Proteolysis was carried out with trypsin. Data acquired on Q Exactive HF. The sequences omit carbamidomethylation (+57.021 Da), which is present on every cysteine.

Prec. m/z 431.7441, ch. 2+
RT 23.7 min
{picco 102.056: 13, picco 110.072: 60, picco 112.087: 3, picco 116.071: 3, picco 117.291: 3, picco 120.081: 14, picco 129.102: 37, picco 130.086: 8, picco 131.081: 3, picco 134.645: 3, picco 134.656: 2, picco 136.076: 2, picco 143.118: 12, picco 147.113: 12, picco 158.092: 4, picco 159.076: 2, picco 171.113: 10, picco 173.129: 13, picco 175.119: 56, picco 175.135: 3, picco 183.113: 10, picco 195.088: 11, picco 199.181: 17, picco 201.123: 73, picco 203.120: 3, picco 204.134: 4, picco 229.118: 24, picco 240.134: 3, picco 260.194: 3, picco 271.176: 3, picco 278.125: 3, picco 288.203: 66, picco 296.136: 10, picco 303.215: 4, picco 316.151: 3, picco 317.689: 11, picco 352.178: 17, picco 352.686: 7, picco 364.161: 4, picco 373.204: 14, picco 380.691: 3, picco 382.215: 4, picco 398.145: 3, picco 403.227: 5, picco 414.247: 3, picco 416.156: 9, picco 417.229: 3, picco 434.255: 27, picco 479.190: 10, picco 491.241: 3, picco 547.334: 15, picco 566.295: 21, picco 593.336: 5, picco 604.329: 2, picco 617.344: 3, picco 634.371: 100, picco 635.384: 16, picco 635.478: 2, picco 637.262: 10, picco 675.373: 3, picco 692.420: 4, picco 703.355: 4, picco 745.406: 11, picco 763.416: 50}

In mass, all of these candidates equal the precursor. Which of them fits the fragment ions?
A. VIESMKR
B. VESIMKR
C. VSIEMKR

B = VESIMKR. The matched b and y ions number 5 for A, 10 for B and 5 for C.

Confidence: very strong
Interpreted peaks: 634.371 = y5; 201.123 = a2; 175.119 = y1; 763.416 = y6; 434.255 = y3; 229.118 = b2; 547.334 = y4; 373.204 = y6-H2O^2+; 102.056 = immonium E; 317.689 = y5^2+; 745.406 = y6-H2O; 303.215 = y2; 158.092 = y1-NH3; 382.215 = y6^2+; 617.344 = y5-NH3; 112.087 = immonium R-NH3; 316.151 = b3; 417.229 = y3-NH3
Another precursor seems to contribute: TGHYDLR, charge 2, m/z 431.21; its peaks: 159.076 = b2; 288.203 = y2; 296.136 = b3; 403.227 = y3; 566.295 = y4; 703.355 = y5